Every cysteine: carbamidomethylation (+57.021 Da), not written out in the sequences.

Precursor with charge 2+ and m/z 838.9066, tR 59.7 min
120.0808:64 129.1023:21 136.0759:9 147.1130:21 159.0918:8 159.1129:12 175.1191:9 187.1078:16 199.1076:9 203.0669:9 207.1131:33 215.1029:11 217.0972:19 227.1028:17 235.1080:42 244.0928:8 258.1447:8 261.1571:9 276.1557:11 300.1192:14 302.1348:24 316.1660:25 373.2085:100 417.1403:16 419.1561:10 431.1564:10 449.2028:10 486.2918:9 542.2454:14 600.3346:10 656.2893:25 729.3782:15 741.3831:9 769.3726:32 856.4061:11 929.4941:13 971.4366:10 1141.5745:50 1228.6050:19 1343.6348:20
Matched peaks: {"y1": 147.1130, "y2": 276.1557, "y3": 373.2085, "y4": 486.2918, "y5": 600.3346, "y6": 729.3782, "y8": 929.4941, "y10": 1141.5745, "y11": 1228.6050, "y12": 1343.6348, "b2": 235.1080, "b4": 449.2028, "y1-H2O": 129.1023, "y2-H2O": 258.1447, "b2-H2O": 217.0972, "b3-H2O": 316.1660, "a2": 207.1131, "SV-CO internal": 159.1129, "SV internal": 187.1078, "PE-CO internal": 199.1076, "DS internal": 203.0669, "VD internal": 215.1029, "PE internal": 227.1028, "EN internal": 244.0928, "DSP internal": 300.1192, "SVD internal": 302.1348, "PDSLE internal": 542.2454, "PDSLEN internal": 656.2893, "imm(F)": 120.0808}
Call: FSVDSPDSLENIPEK [0.99]
Modified residues: none
Protein's organism: Homo sapiens
Neutral mass: 1675.799 Da
Order taken from the database: F1-S2, P6-D7, S8-L9

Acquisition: organism=Homo sapiens. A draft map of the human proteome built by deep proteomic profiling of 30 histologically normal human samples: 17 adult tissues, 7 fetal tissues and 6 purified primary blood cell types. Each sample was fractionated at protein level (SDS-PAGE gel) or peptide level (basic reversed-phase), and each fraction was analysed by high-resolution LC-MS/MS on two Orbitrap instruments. Sample conditions: clinical group: histologically normal; time: adult; material: frontal cortex; extract: basic reversed-phase peptide fractionation; method: basic reversed-phase fractionation, LTQ Orbitrap Elite; fraction: 23. Frag. method: HCD.